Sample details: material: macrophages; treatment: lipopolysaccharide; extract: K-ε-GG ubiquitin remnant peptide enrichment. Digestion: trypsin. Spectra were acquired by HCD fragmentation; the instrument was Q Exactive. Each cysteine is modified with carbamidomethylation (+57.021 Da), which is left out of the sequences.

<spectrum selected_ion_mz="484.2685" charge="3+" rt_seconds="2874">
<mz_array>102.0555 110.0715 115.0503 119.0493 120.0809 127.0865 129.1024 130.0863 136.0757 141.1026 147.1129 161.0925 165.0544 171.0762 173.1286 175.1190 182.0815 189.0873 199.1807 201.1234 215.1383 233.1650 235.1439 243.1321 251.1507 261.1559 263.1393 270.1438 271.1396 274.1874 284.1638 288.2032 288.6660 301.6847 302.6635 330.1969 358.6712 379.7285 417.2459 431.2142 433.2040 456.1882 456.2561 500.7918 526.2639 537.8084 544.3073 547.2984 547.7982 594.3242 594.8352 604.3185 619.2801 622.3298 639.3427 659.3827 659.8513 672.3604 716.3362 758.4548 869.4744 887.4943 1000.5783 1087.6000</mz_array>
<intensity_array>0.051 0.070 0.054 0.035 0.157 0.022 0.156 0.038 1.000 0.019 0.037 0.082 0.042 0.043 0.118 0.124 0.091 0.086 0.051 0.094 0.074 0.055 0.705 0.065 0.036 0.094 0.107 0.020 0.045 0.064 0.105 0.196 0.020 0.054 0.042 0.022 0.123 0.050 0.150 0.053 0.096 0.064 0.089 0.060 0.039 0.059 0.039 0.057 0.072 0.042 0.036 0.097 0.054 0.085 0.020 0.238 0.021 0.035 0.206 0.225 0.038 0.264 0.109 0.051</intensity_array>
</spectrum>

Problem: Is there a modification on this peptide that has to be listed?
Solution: Yes. Modification entry: a diglycine remnant of ubiquitin on K8.

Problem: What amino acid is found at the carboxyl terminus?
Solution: R, arginine.

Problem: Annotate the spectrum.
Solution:
175.1190: y1 +R
288.2032: y2 +L
417.2459: y3 +E
659.3827: y4 +K(+114.04)
330.1969: y4 2+
758.4548: y5 +V
379.7285: y5 2+
887.4943: y6 +E
1000.5783: y7 +L
500.7918: y7 2+
1087.6000: y8 +S
544.3073: y8 2+
594.8352: y9 2+ +T
263.1393: b2 +YV
869.4744: y6-H2O
433.2040: b4-H2O
235.1439: a2
161.0925: TS-CO internal
171.0762: TS-H2O internal
173.1286: VT-CO internal
189.0873: TS internal
201.1234: VT internal
215.1383: LE-CO internal
243.1321: LE internal
431.2142: TSLE internal
102.0555: E immonium
136.0757: Y immonium

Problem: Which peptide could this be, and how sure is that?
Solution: YVTSLEVK(+114.04)ELR
ID confidence: 99%

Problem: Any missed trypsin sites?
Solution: There are none.

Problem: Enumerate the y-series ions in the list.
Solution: y1, y2, y3, y4, y5, y6, y7, y8 and y9.

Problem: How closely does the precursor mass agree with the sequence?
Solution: Error in ppm: +0.6 (calculated m/z 484.2682).